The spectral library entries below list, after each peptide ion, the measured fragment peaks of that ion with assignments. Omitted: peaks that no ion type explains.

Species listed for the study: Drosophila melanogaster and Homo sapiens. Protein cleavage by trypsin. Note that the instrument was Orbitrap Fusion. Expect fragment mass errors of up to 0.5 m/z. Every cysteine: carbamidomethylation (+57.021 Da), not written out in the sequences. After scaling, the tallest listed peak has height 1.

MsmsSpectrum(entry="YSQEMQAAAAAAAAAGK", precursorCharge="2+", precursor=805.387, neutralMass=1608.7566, peak_mz=[147.01,258.07,275.11,346.09,361.10,417.23,488.21,508.03,630.31,701.20,767.35,768.53,772.32,773.33,843.31,844.39,971.42,972.50], intensity=[0.59,0.30,0.47,0.27,0.28,0.34,0.27,0.38,0.44,0.61,0.52,0.25,0.87,0.43,1.00,0.43,0.72,0.52], ann=["y1","y3-NH3","y3","y4","b3-H2O","y5","y6","b4","y8","y9","b6","b6 iso1","y10","y10 iso1","y11","y11 iso1","y12","y12 iso1"])
Certainty: 0.99

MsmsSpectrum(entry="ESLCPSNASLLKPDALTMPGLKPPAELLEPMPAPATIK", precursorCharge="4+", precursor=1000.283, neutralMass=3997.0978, peak_mz=[129.10,199.08,217.08,312.14,361.06,472.09,490.08,529.25,600.23,697.33,698.35,811.34,828.44,838.03,925.45,926.39,1035.73,1054.46,1055.44,1059.42,1151.75,1170.19], intensity=[0.33,0.19,0.17,0.30,0.08,0.21,0.16,0.31,0.08,1.00,0.27,0.08,0.08,0.63,1.00,0.48,0.60,0.17,0.10,0.08,0.10,0.62], ann=["y1-H2O","b2-H2O","b2","b3-H2O","y3","b4-H2O","b4","y5","y6","y7","y7 iso1","y8-NH3","y8","y16^2+","y9","y9 iso1","y20^2+","y10","y10 iso1","b10","y22^2+","y34^3+"])
Certainty: 0.99